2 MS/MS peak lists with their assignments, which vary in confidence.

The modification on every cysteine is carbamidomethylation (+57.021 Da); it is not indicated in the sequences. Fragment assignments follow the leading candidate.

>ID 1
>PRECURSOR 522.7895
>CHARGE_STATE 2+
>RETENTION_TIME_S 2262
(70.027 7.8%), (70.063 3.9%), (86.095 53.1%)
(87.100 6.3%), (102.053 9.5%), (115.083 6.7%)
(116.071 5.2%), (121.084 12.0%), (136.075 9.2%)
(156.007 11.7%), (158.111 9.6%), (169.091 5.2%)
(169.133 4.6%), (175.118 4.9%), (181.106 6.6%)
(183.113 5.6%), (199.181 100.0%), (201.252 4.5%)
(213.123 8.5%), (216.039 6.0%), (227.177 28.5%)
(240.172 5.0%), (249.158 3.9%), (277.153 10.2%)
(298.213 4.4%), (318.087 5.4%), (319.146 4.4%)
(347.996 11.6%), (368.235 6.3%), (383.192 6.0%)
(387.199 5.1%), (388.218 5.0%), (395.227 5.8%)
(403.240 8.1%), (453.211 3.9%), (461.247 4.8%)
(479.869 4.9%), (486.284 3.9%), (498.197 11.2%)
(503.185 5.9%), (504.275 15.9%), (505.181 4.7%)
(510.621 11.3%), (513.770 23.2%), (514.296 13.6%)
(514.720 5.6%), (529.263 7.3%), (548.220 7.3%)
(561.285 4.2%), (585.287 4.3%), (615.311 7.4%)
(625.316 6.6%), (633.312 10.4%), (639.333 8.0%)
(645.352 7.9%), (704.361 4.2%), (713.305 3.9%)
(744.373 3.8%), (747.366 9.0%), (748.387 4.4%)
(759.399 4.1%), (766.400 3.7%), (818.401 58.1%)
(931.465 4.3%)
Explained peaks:
  175.12 y1 +R
  504.28 y4 +TLD
  633.31 y5 +E
  747.37 y6 +N
  818.40 y7 +A
  227.18 b2 +LL
  298.21 b3 +A
  615.31 y5-H2O
  395.23 b4-NH3
  625.32 b6-NH3
  199.18 a2
  86.10 Imm-L/I
  87.10 Imm-L/I 13C
Putative peptide: LLANETLDR (confident, 98%)
Chemical formula: C44H77N13O16 | Theoretical neutral mass: 1043.5611 Da

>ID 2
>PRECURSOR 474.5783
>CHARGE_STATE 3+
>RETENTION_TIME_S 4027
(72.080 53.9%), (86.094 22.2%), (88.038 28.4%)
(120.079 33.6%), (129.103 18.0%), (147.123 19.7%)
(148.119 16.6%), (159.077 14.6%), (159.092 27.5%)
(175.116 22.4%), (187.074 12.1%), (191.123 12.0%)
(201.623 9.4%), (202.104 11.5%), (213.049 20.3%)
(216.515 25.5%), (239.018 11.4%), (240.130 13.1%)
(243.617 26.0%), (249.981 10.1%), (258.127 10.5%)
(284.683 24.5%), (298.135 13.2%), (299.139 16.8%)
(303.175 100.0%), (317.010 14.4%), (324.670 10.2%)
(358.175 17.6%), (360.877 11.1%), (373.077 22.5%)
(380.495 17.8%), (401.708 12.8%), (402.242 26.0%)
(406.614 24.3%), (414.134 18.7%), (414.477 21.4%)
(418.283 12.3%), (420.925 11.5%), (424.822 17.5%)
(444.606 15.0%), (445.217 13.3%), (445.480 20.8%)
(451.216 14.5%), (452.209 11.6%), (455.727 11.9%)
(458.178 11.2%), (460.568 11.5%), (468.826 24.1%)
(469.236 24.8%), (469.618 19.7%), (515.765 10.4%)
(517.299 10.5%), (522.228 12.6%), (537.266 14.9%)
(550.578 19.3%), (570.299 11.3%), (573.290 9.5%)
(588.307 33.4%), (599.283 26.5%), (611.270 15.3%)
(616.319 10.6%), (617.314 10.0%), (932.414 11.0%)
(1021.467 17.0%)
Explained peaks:
  175.12 y1 +R
  303.18 y3 +GA
  402.24 y4 +V
  201.62 y4^2+
  588.31 y6 +DA
  616.32 b5
  570.30 y6-H2O
  599.28 b5-NH3
  932.41 b8-NH3
  298.14 int. PAE
  72.08 Imm-V
  88.04 Imm-D
  120.08 Imm-F
Putative peptide: (carb)-FPAEKFADAVGAR (leaning, 65%); FPAEK(carb)FADAVGAR (doubtful, 20%)
Positional isomers that this scan does not fully resolve.

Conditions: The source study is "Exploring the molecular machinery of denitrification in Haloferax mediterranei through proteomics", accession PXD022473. This sample is of Haloferax mediterranei ATCC 33500 origin. For digestion, trypsin was used. Acquired with CID fragmentation.